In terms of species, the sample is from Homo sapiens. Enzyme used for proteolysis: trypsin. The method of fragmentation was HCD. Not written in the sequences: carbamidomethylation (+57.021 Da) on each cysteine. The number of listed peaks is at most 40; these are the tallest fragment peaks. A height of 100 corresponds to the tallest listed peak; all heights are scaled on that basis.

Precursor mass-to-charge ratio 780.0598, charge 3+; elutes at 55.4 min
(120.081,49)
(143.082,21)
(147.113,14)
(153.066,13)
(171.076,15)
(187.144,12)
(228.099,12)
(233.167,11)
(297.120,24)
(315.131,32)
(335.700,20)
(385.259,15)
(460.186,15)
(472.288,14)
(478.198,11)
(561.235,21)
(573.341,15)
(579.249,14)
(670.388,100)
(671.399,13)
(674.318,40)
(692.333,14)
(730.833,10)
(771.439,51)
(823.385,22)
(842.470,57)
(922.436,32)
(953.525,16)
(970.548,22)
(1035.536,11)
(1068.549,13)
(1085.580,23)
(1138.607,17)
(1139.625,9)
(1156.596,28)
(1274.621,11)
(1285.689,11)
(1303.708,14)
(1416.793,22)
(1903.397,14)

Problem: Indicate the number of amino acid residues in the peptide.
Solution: Peptide length = 22 residues.

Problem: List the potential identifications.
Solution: [Acetyl]-GAGSYTIMVLFADQATPTSPIR
ID confidence: 99%
Alternatives: n/a

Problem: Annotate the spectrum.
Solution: 385.259 = y3+; 472.288 = y4+; 573.341 = y5+; 670.388 = y6+; 335.700 = y6++; 771.439 = y7+; 842.470 = y8+; 970.548 = y9+; 1085.580 = y10+; 1156.596 = y11+; 171.076 = b2+; 228.099 = b3+; 315.131 = b4+; 478.198 = b5+; 579.249 = b6+; 692.333 = b7+; 823.385 = b8+; 922.436 = b9+; 1035.536 = b10+; 953.525 = y9-NH3+; 1068.549 = y10-NH3+; 1138.607 = y11-H2O+; 153.066 = b2-H2O+; 297.120 = b4-H2O+; 460.186 = b5-H2O+; 561.235 = b6-H2O+; 674.318 = b7-H2O+; 143.082 = a2+; 120.081 = immonium F

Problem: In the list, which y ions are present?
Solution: y3, y4, y5, y6, y7, y8, y9, y10 and y11.